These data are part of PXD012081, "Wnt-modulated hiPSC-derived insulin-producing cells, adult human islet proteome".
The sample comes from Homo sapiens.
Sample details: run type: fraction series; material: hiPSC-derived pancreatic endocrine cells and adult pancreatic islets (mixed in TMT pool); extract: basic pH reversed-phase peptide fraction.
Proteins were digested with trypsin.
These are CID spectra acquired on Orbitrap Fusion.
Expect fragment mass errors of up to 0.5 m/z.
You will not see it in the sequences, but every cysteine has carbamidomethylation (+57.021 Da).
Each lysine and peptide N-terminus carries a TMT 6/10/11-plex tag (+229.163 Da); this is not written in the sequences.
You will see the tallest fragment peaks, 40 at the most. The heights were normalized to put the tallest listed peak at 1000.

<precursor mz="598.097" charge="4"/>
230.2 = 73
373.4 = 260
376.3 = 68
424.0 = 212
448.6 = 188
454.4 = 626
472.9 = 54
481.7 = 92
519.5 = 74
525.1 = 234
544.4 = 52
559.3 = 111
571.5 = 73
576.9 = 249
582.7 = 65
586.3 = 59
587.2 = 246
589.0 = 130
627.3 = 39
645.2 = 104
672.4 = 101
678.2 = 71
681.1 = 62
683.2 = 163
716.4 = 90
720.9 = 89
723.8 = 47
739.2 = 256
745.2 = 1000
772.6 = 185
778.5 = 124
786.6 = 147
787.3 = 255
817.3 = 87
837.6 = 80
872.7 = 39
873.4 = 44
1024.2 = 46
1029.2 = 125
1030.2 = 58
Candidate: INSTATPDQDRDKIK
Assignment confidence: almost certain
Mods: only the fixed ones
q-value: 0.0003
Neutral mass: 2388.359 Da
Stretches of unproven order: N2-S3, P7-D8, Q9-D10, R11-D12, K13-I14
Peaks accounted for:
376.3,y1
424.0,y3²⁺
454.4,y7³⁺
525.1,y9³⁺
544.4,b3
559.3,y5²⁺
627.3,b4-H2O
645.2,b4
681.1,y7²⁺
683.2,y14³⁺
716.4,b5
772.6,b12²⁺
787.3,y9²⁺
817.3,b6
837.6,y10²⁺
873.4,y11²⁺
1024.2,y14²⁺
1029.2,b8
1030.2,b8 iso1